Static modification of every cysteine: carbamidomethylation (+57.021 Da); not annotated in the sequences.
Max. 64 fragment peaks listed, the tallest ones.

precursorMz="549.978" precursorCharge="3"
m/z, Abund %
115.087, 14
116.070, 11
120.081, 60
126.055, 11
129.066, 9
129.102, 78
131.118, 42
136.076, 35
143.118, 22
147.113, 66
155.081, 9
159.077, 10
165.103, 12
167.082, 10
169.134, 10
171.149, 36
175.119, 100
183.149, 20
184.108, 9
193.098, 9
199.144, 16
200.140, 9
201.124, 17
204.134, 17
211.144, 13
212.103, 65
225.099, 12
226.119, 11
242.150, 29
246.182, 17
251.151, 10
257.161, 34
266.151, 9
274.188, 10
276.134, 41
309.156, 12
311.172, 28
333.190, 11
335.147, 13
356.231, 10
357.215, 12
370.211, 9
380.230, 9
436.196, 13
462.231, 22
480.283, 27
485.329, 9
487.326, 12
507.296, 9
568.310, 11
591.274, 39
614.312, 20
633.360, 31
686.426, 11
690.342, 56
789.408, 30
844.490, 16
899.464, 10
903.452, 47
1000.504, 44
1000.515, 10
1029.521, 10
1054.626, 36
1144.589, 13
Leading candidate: LQQSHPLSAAQIQVK - 99%
Modifications: none; Theoretical neutral mass: 1646.9104 Da; Explained intensity: 21%; Bond coverage: 8 of 14; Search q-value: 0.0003
Annotated peaks: 129.102 y1-H2O, 147.113 y1, 242.150 b2, 246.182 y2, 356.231 y3-H2O, 357.215 y3-NH3, 370.211 b3, 487.326 y4, 686.426 y6, 844.490 y8, 1054.626 y10, 1144.589 b11-NH3

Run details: Organism(s): Canis lupus familiaris. Conditions of this sample: material: secretome (conditioned medium) of adipose-derived mesenchymal stem cells; medium: DMEM low glucose. Proteins were cut into peptides with trypsin. Spectra were acquired on Q Exactive Plus.